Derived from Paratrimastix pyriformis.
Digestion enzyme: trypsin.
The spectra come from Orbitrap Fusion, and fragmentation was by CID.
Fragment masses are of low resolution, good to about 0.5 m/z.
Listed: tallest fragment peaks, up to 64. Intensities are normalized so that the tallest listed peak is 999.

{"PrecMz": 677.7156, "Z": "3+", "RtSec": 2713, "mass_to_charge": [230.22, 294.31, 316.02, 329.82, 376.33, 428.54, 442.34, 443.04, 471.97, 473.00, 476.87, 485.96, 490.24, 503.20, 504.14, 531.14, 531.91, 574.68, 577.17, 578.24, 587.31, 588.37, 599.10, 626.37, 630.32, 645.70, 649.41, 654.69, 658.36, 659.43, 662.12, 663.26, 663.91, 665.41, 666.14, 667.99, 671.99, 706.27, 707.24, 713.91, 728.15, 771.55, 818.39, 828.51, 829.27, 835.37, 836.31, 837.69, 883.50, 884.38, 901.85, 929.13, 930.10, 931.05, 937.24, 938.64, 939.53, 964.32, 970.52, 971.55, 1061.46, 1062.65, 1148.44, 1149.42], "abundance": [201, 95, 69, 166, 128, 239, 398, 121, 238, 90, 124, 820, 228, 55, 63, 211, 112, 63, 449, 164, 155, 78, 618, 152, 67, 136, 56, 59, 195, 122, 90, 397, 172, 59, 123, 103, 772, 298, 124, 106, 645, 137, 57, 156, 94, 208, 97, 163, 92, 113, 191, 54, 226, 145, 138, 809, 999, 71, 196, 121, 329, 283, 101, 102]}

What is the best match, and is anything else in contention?
[TMT6plex]-K[TMT6plex]APQSPEEESNK[TMT6plex], 99%

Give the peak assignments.
b1++ = 294.31 | b2++ = 329.82 | y1 = 376.33 | b4++ = 442.34 | b5++ = 485.96 | y2 = 490.24 | y7++ = 531.14 | y8++ = 574.68 | y3 = 577.17 | y3 isotope = 578.24 | b1 = 587.31 | b1 isotope = 588.37 | b7++ = 599.10 | b2 = 658.36 | b8++ = 663.26 | precursor-H2O+++ = 671.99 | y4 = 706.27 | y4 isotope = 707.24 | y11-H2O++ = 713.91 | b9++ = 728.15 | b10++ = 771.55 | y5-NH3 = 818.39 | b11++ = 828.51 | y5 = 835.37 | y5 isotope = 836.31 | b4 = 883.50 | y6 = 964.32 | b5 = 970.52 | b5 isotope = 971.55 | y7 = 1061.46 | y8 = 1148.44

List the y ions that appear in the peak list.
y1, y2, y3, y4, y5, y6, y7 and y8.